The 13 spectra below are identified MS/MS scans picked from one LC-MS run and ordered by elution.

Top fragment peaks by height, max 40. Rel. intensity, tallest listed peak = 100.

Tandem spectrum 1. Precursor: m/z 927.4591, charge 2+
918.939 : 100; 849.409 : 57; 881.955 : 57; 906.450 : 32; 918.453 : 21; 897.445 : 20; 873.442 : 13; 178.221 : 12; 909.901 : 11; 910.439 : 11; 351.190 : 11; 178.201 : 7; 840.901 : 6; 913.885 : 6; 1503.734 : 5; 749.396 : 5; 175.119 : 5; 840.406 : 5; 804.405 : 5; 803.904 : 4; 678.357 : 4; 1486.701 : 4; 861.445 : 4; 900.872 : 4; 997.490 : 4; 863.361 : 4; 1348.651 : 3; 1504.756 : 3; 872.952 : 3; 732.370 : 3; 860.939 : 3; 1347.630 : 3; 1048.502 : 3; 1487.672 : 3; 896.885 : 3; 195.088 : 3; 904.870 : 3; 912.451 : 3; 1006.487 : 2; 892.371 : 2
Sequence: GHRPFHC(cam)RQPGSVYR
Confidence: 0.90
Next best: none
Precursor error: +1.1 ppm
Fragment matches: [(918.939, "precursor-NH3^2"), (918.453, "precursor-H2O^2"), (351.190, "b3"), (840.901, "b14^2+i"), (1503.734, "y12"), (175.119, "y1"), (840.406, "b14^2"), (678.357, "y6"), (1486.701, "y12-NH3"), (732.370, "b6"), (1048.502, "b8"), (195.088, "b2")]

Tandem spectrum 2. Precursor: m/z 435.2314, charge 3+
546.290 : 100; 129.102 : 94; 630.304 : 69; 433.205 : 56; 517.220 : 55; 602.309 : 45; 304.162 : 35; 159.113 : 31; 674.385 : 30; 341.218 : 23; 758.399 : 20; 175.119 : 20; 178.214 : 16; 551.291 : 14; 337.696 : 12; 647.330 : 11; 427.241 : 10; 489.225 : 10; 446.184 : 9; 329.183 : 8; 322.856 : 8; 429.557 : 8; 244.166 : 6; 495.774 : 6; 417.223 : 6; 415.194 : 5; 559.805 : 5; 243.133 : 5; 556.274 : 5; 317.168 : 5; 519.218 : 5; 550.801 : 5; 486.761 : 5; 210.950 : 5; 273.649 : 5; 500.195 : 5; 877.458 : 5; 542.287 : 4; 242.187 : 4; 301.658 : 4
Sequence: C(cam)REALKLEER
Confidence: 0.99
Next best: none
Precursor error: +0.7 ppm | Protein: Complement C3 (C3, I2CT48)
Fragment matches: [(546.290, "y4"), (630.304, "b5"), (433.205, "y3"), (517.220, "b4"), (602.309, "a5"), (304.162, "y2"), (674.385, "y5"), (758.399, "b6"), (175.119, "y1"), (337.696, "y5^2"), (427.241, "b7-H2O^2"), (489.225, "a4"), (446.184, "b3"), (329.183, "y5-NH3^2"), (429.557, "precursor-NH3^3"), (415.194, "y3-H2O"), (243.133, "internal-LE"), (273.649, "y4^2"), (500.195, "b4-NH3"), (242.187, "internal-LK")]

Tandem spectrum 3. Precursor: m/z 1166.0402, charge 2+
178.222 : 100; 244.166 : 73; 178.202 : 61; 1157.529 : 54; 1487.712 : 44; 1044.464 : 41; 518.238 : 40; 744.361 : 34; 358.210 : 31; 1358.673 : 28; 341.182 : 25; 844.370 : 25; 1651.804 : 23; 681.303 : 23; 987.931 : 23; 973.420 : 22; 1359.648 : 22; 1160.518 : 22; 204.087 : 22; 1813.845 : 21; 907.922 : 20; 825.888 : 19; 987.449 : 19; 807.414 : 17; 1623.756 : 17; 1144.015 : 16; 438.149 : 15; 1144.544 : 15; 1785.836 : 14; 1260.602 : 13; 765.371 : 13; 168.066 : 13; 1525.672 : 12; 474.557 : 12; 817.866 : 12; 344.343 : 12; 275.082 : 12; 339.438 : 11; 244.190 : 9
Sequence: TKEEYRHSEVVEYYC(cam)NPK
Confidence: 0.90
Next best: none
Precursor error: +0.9 ppm | Protein: Complement factor H (CFH, H9H3P6)
Fragment matches: [(244.166, "y2"), (1157.529, "precursor-NH3^2"), (1487.712, "b12"), (1044.464, "b16^2"), (518.238, "y4"), (744.361, "b12^2"), (358.210, "y3"), (1358.673, "b11"), (341.182, "b3-H2O"), (844.370, "y6"), (681.303, "y5"), (973.420, "y7"), (1813.845, "b14"), (825.888, "b13^2"), (987.449, "b15^2"), (438.149, "internal-YC(cam)N"), (275.082, "internal-C(cam)N")]

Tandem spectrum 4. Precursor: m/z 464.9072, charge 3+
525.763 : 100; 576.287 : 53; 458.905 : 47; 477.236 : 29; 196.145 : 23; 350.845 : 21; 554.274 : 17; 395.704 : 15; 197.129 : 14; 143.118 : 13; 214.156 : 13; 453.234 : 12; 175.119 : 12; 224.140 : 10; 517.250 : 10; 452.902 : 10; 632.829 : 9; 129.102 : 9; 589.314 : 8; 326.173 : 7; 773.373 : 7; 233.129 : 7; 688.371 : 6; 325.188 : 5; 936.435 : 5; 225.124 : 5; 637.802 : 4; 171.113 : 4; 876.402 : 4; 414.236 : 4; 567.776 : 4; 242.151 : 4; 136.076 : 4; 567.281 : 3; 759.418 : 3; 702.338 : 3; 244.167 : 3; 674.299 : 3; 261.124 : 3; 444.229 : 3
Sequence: QLTPYAQRMER
Confidence: 0.99
Next best: none
Precursor error: +1.3 ppm
Fragment matches: [(525.763, "y8^2"), (576.287, "y9^2"), (458.905, "precursor-H2O^3"), (477.236, "y7^2"), (350.845, "y8^3"), (395.704, "y6^2"), (214.156, "a2"), (175.119, "y1"), (224.140, "b2-H2O"), (517.250, "y8-NH3^2"), (632.829, "y10^2"), (326.173, "b3-NH3"), (773.373, "y6-NH3"), (233.129, "internal-PY-CO"), (325.188, "b3-H2O"), (936.435, "y7-NH3"), (225.124, "b2-NH3"), (567.776, "y9-NH3^2"), (242.151, "b2"), (136.076, "Imm-Y"), (567.281, "y9-H2O^2"), (702.338, "y5-NH3"), (261.124, "internal-PY")]

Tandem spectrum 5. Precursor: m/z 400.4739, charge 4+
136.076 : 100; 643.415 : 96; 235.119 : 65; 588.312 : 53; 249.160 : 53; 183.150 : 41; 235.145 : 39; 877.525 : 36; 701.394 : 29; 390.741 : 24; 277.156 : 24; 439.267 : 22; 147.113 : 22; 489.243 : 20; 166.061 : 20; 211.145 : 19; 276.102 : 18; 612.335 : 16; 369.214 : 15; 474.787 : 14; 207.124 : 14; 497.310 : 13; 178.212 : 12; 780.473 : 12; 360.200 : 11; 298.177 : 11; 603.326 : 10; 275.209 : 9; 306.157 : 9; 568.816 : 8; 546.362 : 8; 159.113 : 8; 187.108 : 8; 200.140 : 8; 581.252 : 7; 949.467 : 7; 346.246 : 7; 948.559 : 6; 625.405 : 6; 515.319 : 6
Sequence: IYVSGMAPHPSLAKK
Confidence: 0.99
Next best: none
Precursor error: +0.9 ppm
Fragment matches: [(136.076, "Imm-Y"), (643.415, "y6"), (235.119, "internal-PH"), (249.160, "a2"), (877.525, "y8"), (390.741, "y7^2"), (277.156, "b2"), (439.267, "y8^2"), (147.113, "y1"), (276.102, "internal-SGM"), (612.335, "y12^2"), (369.214, "internal-PSLA"), (474.787, "y9^2"), (207.124, "internal-PH-CO"), (497.310, "internal-PSLAK"), (780.473, "y7"), (298.177, "internal-PSL"), (603.326, "y12-H2O^2"), (275.209, "y2"), (306.157, "internal-APH"), (568.816, "y11^2"), (546.362, "y5"), (159.113, "internal-VS-CO"), (187.108, "internal-VS"), (200.140, "internal-AK"), (346.246, "y3"), (948.559, "y9"), (625.405, "y6-H2O")]

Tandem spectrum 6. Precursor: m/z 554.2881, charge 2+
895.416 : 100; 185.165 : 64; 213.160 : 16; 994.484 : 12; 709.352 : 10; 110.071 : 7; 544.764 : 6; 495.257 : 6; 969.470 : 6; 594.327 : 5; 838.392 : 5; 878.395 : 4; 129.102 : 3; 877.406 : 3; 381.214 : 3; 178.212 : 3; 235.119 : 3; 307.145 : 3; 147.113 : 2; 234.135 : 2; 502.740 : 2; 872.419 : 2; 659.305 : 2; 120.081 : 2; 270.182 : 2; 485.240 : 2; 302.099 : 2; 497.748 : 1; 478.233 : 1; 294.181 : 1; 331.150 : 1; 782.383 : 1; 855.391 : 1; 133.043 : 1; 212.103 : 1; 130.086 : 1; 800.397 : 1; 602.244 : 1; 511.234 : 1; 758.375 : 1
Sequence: LVGEDVNSFK
Confidence: 0.99
Next best: none
Precursor error: +0.8 ppm
Fragment matches: [(895.416, "y8"), (185.165, "a2"), (213.160, "b2"), (994.484, "y9"), (709.352, "y6"), (495.257, "y4"), (594.327, "y5"), (838.392, "y7"), (878.395, "y8-NH3"), (129.102, "y1-H2O"), (877.406, "y8-H2O"), (381.214, "y3"), (147.113, "y1"), (120.081, "Imm-F"), (270.182, "b3"), (302.099, "internal-GED"), (497.748, "y9^2"), (478.233, "y4-NH3"), (294.181, "y2"), (130.086, "y1-NH3")]

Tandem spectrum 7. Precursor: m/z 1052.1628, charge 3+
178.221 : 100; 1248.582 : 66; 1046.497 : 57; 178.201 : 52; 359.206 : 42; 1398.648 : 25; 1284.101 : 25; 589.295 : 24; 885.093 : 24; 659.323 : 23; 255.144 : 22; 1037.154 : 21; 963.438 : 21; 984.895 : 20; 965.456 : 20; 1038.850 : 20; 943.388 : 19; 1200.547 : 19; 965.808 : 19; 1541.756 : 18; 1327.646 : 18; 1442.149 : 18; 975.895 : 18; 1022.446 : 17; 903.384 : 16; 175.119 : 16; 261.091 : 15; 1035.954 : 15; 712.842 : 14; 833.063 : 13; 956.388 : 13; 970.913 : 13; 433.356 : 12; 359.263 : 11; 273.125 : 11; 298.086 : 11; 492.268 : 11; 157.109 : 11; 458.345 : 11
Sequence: MELERPGGNEVTQVGSTSYRTGSETESPR
Confidence: 0.90
Next best: none
Precursor error: +1.0 ppm
Fragment matches: [(1248.582, "y24^2"), (1046.497, "precursor-NH3^3"), (359.206, "y3"), (1398.648, "b26^2"), (589.295, "y5"), (659.323, "b5"), (255.144, "y2-NH3"), (963.438, "y9"), (1442.149, "b27^2"), (175.119, "y1"), (261.091, "b2"), (157.109, "y1-H2O")]

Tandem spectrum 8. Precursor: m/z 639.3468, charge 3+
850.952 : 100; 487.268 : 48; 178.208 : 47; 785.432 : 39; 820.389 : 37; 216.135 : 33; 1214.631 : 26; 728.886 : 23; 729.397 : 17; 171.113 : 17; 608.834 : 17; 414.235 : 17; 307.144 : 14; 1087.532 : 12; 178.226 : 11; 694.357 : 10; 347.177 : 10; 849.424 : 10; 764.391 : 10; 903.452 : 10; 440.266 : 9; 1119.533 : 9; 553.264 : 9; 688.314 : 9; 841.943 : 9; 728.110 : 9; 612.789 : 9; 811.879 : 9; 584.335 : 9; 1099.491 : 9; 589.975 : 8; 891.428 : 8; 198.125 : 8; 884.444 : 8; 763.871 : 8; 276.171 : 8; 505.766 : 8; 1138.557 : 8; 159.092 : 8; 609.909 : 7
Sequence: SKMLTSERVFIHPGWK
Confidence: 0.90
Next best: none
Precursor error: +2.5 ppm
Fragment matches: [(850.952, "y14^2"), (487.268, "y4"), (785.432, "y13^2"), (216.135, "b2"), (728.886, "y12^2"), (347.177, "b3"), (841.943, "y14-H2O^2"), (198.125, "b2-H2O"), (159.092, "Imm-W")]

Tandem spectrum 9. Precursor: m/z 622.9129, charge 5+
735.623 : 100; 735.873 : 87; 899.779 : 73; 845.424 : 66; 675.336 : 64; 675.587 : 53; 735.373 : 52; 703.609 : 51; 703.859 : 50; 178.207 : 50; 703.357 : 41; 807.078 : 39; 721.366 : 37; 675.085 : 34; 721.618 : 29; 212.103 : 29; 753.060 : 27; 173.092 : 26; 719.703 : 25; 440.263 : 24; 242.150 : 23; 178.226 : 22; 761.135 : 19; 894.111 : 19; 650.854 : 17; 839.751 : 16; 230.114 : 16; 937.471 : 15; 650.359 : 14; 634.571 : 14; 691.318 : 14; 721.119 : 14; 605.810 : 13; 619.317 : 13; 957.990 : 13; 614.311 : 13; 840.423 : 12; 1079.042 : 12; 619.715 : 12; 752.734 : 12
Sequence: ATGALYDYVNKYHWEHTGLTLREASSK
Confidence: 0.90
Next best: none
Precursor error: +0.8 ppm
Fragment matches: [(899.779, "y22^3"), (845.424, "y21^3"), (807.078, "y20^3"), (212.103, "b3-H2O"), (173.092, "b2"), (719.703, "y18^3"), (242.150, "internal-GAL"), (230.114, "b3"), (937.471, "y23^3"), (650.359, "y12^2"), (619.317, "precursor-H2O^5"), (957.990, "y16^2"), (1079.042, "y18^2"), (752.734, "y19^3")]

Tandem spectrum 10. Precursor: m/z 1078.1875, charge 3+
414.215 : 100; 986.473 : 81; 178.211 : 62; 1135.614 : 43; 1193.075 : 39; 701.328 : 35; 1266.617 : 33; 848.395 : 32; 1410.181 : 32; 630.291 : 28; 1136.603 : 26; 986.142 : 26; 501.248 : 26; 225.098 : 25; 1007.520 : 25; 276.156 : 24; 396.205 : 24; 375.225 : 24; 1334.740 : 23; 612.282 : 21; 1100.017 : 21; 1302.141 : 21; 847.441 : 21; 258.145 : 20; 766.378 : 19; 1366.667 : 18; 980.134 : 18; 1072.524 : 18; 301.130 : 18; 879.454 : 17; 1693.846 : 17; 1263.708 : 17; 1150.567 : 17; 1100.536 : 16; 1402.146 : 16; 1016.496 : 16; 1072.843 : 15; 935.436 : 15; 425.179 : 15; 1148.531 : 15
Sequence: LYHSEAFSVNFEDTEEAKKQINNYVEK
Confidence: 0.99
Next best: none
Precursor error: +1.4 ppm
Fragment matches: [(414.215, "b3"), (986.473, "y25^3+i"), (1135.614, "y9"), (1193.075, "y20^2"), (701.328, "b6"), (1266.617, "y21^2"), (848.395, "b7"), (1410.181, "y24^2"), (630.291, "b5"), (986.142, "y25^3"), (501.248, "b4"), (225.098, "internal-HS"), (1007.520, "y8"), (276.156, "y2"), (396.205, "b3-H2O"), (375.225, "y3"), (1334.740, "y11"), (612.282, "b5-H2O"), (1302.141, "y22^2"), (847.441, "y14^2"), (258.145, "y2-H2O"), (766.378, "y6"), (1366.667, "y23^2"), (1072.524, "precursor-NH3^3"), (301.130, "internal-YH"), (879.454, "y7"), (1263.708, "y10"), (1016.496, "b9-H2O"), (935.436, "b8"), (425.179, "internal-HSEA"), (1148.531, "b10")]

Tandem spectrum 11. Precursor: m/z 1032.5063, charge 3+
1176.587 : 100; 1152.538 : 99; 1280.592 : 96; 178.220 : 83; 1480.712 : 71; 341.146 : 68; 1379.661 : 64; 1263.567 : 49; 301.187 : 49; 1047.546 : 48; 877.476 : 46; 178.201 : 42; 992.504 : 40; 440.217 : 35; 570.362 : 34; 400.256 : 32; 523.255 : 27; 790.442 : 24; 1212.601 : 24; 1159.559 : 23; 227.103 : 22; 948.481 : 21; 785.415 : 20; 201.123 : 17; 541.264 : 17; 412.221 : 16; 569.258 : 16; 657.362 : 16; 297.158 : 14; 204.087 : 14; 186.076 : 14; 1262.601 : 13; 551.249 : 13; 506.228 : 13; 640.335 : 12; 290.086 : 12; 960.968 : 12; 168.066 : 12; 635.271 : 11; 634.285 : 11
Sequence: LSVDKNQYVEPENVTVQC(cam)DSGYGIVGPK
Confidence: 0.99
Next best: none
Precursor error: +1.7 ppm
Fragment matches: [(1176.587, "b10"), (1152.538, "y11"), (1280.592, "y12"), (1480.712, "y14"), (341.146, "internal-PEN"), (1379.661, "y13"), (1263.567, "b22^2"), (301.187, "y3"), (1047.546, "b9"), (877.476, "y9"), (992.504, "y10"), (440.217, "internal-PENV"), (570.362, "y6"), (400.256, "y4"), (790.442, "y8"), (1159.559, "b10-NH3"), (227.103, "internal-EP"), (948.481, "b8"), (785.415, "b7"), (201.123, "b2"), (541.264, "internal-PENVT"), (657.362, "b6"), (640.335, "b6-NH3")]

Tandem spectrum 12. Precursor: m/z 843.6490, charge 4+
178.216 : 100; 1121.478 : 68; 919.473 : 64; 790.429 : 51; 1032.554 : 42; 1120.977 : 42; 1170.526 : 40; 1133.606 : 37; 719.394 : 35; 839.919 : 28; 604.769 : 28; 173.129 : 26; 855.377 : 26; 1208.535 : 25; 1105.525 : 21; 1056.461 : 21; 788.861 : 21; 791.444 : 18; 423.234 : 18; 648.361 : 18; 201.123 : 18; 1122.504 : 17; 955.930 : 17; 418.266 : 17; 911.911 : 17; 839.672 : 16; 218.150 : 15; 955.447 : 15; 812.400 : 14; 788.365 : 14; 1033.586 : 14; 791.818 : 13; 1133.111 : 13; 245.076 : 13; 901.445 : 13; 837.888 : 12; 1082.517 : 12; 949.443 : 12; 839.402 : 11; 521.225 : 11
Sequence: IHRTC(cam)PDC(cam)PAPTSTDLSSDEVLEAATESLAK
Confidence: 0.90
Next best: none
Precursor error: +0.4 ppm
Fragment matches: [(1121.478, "b20^2+i"), (919.473, "y9"), (790.429, "y8"), (1032.554, "y10"), (1120.977, "b20^2"), (1170.526, "b21^2"), (719.394, "y7"), (604.769, "b10^2"), (855.377, "b15^2"), (1208.535, "b10"), (1056.461, "b19^2"), (788.861, "b14-H2O^2"), (648.361, "y6"), (201.123, "y2-NH3"), (418.266, "y4"), (911.911, "b16^2"), (218.150, "y2"), (955.447, "b17^2"), (245.076, "internal-DE"), (901.445, "y9-H2O"), (1082.517, "y21^2"), (839.402, "precursor-NH3^4")]

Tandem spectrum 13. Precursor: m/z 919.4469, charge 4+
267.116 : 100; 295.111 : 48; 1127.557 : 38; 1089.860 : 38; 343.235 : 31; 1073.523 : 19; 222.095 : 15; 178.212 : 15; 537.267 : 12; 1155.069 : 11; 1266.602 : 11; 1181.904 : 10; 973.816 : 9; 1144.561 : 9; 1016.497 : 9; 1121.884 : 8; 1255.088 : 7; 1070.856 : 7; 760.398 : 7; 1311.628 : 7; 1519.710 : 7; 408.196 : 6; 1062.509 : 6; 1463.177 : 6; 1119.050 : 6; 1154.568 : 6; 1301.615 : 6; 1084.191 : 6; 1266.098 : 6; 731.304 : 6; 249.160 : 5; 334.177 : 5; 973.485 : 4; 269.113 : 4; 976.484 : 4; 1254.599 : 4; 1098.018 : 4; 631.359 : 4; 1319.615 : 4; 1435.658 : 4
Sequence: MYLGYEYITAIRNLREGTC(cam)PEAPTDEC(cam)KPVK
Confidence: 0.90
Next best: none
Precursor error: +0.2 ppm
Fragment matches: [(267.116, "a2"), (295.111, "b2"), (1127.557, "y29^3"), (1089.860, "y28^3"), (343.235, "y3"), (1073.523, "y9"), (537.267, "y9^2"), (1266.602, "b21^2+i"), (1181.904, "y30^3"), (973.816, "y25^3+i"), (1144.561, "y10"), (1016.497, "y26^3"), (1070.856, "y27^3"), (760.398, "y6"), (408.196, "b3"), (1301.615, "b22^2"), (1266.098, "b21^2"), (731.304, "internal-PTDEC(cam)K"), (334.177, "internal-YLG"), (973.485, "y25^3"), (976.484, "y8"), (631.359, "y5")]

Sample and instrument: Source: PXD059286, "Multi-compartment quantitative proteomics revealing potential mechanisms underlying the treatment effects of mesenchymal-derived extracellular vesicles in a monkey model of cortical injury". The sample was taken from Macaca mulatta. Experimental condition: material: depleted plasma; health: cortical injury of primary motor cortex; time: 14 days after injury (before second infusion). Digest: trypsin. Setup: Orbitrap Fusion Lumos, HCD.